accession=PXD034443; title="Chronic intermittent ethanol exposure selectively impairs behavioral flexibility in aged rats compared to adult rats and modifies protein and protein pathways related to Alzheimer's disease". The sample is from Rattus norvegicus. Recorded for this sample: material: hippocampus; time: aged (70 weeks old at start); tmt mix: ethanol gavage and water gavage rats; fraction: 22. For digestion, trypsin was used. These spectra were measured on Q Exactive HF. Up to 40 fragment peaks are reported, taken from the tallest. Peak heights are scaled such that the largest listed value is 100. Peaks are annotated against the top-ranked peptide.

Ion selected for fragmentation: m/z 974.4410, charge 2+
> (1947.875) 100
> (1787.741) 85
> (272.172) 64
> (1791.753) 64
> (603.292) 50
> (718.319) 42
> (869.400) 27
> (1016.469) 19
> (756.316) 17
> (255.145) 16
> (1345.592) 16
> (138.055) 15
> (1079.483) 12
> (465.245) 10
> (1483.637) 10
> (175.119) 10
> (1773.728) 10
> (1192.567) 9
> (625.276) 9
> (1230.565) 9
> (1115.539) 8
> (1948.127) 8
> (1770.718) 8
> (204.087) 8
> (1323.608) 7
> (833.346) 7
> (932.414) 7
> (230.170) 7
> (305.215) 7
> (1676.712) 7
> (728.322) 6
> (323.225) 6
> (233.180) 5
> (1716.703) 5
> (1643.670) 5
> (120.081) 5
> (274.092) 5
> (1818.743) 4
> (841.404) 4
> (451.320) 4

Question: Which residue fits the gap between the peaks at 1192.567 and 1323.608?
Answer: It works out to 131.041, which fits methionine (M) (residue mass 131.040).

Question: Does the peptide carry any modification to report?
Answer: Yes, a TMTpro tag on the N-terminus, carbamidomethylation on C1 and carbamidomethylation on C2.

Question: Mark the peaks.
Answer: y1 175.119, y2 272.172, y5 603.292, y6 718.319, y7 833.346, y8 932.414, y9 1079.483, y10 1192.567, y11 1323.608, y12 1483.637, b1 465.245, b2 625.276, b3 756.316, b4 869.400, b5 1016.469, b6 1115.539, b7 1230.565, b8 1345.592, b11 1676.712, y2-NH3 255.145, a3 728.322, a4 841.404, prec 1947.875, imm F 120.081, whole tag 305.215

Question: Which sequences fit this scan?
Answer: (tmtpro)-C(cam)C(cam)MLFVDDMAEPR
Estimated confidence: 0.99

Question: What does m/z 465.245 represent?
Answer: m/z 465.245: b1, the first residue (C), charge 1+.

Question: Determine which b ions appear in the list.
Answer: b1, b2, b3, b4, b5, b6, b7, b8 and b11.